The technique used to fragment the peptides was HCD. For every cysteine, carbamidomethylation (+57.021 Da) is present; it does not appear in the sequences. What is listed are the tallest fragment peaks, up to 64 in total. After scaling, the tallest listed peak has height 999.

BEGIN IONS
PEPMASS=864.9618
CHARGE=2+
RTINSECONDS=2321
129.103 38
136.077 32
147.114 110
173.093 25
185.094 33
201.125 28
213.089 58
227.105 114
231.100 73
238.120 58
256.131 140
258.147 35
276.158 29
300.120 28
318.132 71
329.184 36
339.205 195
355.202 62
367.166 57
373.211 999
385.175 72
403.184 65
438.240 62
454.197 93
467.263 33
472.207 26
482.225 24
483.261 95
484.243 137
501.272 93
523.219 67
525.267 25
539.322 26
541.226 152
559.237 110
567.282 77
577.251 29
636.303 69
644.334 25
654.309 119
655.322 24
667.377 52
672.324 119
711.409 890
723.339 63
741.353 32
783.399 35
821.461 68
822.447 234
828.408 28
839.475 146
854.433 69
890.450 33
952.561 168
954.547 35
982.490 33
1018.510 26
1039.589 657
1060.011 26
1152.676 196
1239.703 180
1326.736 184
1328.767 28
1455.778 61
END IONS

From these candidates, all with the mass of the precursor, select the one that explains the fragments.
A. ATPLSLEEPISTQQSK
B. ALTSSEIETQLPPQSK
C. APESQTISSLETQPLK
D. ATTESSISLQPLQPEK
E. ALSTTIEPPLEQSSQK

D, sequence ATTESSISLQPLQPEK. Ion types: b and y; matched: 2 for A, 2 for B, 2 for C, 17 for D and 2 for E.

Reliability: high, 99%
Peaks accounted for: y1-H2O+ at 129.103, y1+ at 147.114, b2+ at 173.093, int SI at 201.125, int TE-H2O at 213.089, int PE at 227.105, int TE at 231.100, b3-H2O+ at 256.131, y2-H2O+ at 258.147, y2+ at 276.158, int TES-H2O at 300.120, int TES at 318.132, int SLQ at 329.184, int LQP at 339.205, y3-H2O+ at 355.202, y3+ at 373.211, b4-H2O+ at 385.175, b4+ at 403.184, int QPLQ at 467.263, b5-H2O+ at 472.207, y4-H2O+ at 483.261, y4-NH3+ at 484.243, y4+ at 501.272, b6-H2O+ at 559.237, b6+ at 577.251, b7-H2O+ at 672.324, y6+ at 711.409, y7-H2O+ at 821.461, y7-NH3+ at 822.447, y7+ at 839.475, b9+ at 890.450, y8+ at 952.561, b10+ at 1018.510, y9+ at 1039.589, y10+ at 1152.676, y11+ at 1239.703, y12+ at 1326.736, y13+ at 1455.778